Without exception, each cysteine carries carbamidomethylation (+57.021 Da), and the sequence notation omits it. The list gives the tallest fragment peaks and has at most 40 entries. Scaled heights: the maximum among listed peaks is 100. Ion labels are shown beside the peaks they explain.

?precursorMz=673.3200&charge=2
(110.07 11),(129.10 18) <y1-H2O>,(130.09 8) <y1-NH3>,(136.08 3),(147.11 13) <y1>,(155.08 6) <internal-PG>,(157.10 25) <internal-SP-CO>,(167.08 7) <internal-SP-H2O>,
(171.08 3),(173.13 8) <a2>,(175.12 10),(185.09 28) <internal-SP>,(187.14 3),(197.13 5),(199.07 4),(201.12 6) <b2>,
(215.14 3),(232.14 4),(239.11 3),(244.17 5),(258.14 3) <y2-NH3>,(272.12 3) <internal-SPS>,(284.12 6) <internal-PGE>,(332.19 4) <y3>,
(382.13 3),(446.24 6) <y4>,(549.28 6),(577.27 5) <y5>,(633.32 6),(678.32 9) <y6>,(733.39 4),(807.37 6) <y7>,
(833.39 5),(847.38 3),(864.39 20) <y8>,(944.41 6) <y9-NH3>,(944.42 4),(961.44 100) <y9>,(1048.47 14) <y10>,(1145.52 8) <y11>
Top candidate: LSPSPGETMNGQK
Match probability: 0.90
Also possible: -
Modifications: none
Calculated monoisotopic mass: 1344.6344 Da
Error: -6.6 ppm
Explained intensity: 79%
Backbone bonds with an ion: 10 of 12
Precursor neutral mass: 1344.625 Da
Order not fixed by the main ion series: L1-S2, G11-Q12

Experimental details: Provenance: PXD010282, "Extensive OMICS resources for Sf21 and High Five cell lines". The study's record names Spodoptera frugiperda and Trichoplusia ni. Experimental condition: strain: Sf21; material: cells; extract: tryptic peptides, high pH reversed-phase prefractionated; method: MaxQuant Andromeda peak list, HCD FTMS. Proteolysis: trypsin. Fragment peaks have been charge-reduced to 1+ wherever their charge could be determined.